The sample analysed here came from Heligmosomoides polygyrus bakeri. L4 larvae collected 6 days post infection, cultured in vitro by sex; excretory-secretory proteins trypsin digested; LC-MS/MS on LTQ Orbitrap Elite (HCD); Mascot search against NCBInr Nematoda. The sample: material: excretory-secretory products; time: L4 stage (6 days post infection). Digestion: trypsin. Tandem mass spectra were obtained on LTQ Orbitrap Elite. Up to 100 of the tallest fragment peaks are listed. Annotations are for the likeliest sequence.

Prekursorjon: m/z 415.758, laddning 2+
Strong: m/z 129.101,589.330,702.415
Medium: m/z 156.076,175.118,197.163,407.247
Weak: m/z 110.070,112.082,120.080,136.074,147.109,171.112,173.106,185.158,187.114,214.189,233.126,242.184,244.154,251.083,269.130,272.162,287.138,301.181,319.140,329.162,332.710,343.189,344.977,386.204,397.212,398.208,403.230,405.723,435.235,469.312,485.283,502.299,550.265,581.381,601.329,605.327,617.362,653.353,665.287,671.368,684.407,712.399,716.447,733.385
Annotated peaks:
y1 175.118
y3 403.230
y4 502.299
y5 589.330
y6 702.415
b2 242.184
y2-NH3 287.138
y3-NH3 386.204
y6-H2O 684.407
a2 214.189
p-NH3++ 407.247
Match: KISVVER - 99%
Chemical formula: C36H67N11O11
Calculated mass: 829.5022 Da
Matched intensity: 54%
Source protein: C-type lectin domain-containing protein (HPBE_LOCUS14505, A0A3P7ZD72)
Organism: Heligmosomoides polygyrus
Measured neutral mass: 829.501 Da
Peptide ends: one end was not made by the enzyme